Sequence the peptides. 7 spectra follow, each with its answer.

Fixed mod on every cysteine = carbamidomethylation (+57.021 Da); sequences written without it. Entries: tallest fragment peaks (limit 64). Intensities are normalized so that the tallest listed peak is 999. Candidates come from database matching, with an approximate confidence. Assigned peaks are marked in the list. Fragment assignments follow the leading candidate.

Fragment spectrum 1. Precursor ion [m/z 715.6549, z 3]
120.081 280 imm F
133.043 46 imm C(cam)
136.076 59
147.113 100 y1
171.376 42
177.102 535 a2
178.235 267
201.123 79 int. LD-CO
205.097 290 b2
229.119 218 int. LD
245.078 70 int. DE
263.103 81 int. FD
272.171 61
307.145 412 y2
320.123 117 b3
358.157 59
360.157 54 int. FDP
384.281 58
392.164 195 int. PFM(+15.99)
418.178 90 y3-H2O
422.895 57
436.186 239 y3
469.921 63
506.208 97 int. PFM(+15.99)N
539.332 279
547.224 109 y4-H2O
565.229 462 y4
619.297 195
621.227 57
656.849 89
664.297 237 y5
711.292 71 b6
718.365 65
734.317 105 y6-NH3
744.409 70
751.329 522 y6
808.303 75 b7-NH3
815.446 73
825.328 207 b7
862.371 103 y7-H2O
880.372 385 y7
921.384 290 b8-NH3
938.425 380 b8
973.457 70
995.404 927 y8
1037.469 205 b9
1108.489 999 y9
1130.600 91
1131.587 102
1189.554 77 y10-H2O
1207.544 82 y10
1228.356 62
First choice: GFDPFM(+15.99)NLVLDESVEECK (confidence 0.99)
Neutral mass: 2143.943 Da
Residues the ladder does not order: G1-F2, P4-M6

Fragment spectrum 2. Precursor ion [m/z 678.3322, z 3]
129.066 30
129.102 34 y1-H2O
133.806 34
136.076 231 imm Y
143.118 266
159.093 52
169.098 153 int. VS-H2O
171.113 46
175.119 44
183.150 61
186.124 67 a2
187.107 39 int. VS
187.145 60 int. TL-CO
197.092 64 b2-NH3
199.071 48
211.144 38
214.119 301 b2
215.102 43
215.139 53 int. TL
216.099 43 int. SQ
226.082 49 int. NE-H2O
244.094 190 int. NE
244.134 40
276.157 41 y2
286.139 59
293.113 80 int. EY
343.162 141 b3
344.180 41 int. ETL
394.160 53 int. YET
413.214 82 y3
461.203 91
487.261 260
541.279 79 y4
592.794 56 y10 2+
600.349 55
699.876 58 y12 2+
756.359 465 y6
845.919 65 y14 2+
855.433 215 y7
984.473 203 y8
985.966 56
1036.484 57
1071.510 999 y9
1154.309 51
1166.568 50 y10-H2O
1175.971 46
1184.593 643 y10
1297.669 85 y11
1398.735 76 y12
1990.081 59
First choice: VNEYETLLSEVSQQHEK (confidence 0.99)
Neutral mass: 2031.975 Da
Residues the ladder does not order: V1-N2, Y4-E5, S12-Q13, E16-K17

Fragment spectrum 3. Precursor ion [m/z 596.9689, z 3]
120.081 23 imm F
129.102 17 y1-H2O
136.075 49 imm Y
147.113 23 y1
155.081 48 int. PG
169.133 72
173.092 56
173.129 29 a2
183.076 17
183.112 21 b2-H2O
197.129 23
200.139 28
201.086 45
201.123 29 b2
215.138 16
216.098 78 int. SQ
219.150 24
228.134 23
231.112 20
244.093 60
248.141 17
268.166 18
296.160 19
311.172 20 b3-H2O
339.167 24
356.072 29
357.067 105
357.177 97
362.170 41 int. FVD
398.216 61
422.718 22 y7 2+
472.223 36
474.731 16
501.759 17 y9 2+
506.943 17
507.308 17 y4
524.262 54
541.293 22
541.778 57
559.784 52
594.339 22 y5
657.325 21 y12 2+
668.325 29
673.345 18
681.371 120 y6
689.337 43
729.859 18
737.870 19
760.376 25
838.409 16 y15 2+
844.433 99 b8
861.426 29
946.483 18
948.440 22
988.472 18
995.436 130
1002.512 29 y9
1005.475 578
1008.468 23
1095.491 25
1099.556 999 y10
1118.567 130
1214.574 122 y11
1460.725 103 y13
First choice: LSQFVDPGTYSSGFRK (confidence 0.99)
Neutral mass: 1787.885 Da
Residues the ladder does not order: G13-R15

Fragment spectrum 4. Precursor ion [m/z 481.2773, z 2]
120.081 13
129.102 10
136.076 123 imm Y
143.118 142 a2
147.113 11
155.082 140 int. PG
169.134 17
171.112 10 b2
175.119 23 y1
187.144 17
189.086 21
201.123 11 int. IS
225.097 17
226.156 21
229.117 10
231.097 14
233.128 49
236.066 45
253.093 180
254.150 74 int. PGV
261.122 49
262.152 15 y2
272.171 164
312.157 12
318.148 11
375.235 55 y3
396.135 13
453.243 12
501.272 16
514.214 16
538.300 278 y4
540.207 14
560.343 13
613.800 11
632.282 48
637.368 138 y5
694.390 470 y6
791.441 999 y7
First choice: GIPGVYISR (confidence 0.99)
Neutral mass: 960.540 Da
Residues the ladder does not order: G1-I2

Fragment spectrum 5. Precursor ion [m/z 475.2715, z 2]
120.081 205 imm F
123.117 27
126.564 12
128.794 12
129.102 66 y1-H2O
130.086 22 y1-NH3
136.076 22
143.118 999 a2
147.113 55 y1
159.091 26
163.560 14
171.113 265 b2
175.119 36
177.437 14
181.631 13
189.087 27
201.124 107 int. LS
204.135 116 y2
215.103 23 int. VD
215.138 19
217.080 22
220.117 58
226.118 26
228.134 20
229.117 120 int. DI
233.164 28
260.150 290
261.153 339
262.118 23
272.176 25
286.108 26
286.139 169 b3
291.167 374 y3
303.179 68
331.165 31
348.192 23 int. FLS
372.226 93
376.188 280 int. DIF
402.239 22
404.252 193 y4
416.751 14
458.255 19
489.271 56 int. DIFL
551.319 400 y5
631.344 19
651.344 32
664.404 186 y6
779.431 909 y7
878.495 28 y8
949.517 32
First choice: AVDIFLSGK (confidence 0.99)
Neutral mass: 948.528 Da
Residues the ladder does not order: none

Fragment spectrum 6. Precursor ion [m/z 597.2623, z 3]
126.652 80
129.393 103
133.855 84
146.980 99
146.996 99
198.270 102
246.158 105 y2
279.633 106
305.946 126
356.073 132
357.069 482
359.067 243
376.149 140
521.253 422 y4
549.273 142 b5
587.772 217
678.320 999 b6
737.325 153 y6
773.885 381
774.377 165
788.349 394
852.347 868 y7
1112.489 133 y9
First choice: KTTSMEPYDSEQM(+15.99)AR (confidence 0.90)
Neutral mass: 1788.765 Da
Residues the ladder does not order: K1-M5, P7-Y8, S10-E11, Q12-M13, A14-R15

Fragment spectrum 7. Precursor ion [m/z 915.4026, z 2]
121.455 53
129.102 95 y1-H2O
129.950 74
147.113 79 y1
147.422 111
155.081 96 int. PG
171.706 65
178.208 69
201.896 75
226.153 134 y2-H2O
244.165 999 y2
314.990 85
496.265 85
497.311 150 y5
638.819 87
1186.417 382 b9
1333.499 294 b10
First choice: YFAHNCDDYFPGVPK (confidence 0.90)
Neutral mass: 1828.791 Da
Residues the ladder does not order: Y1-Y9, P11-V13

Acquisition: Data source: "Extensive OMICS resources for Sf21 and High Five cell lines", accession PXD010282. Organisms in this study: Spodoptera frugiperda and Trichoplusia ni. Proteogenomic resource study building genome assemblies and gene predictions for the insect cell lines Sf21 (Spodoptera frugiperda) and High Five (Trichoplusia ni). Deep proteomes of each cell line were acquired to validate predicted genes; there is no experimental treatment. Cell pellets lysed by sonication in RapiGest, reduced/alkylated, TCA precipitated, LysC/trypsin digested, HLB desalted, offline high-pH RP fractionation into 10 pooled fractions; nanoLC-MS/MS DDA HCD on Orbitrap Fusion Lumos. Protein cleavage by trypsin. The software merged each recognised isotope cluster into one peak at charge 1.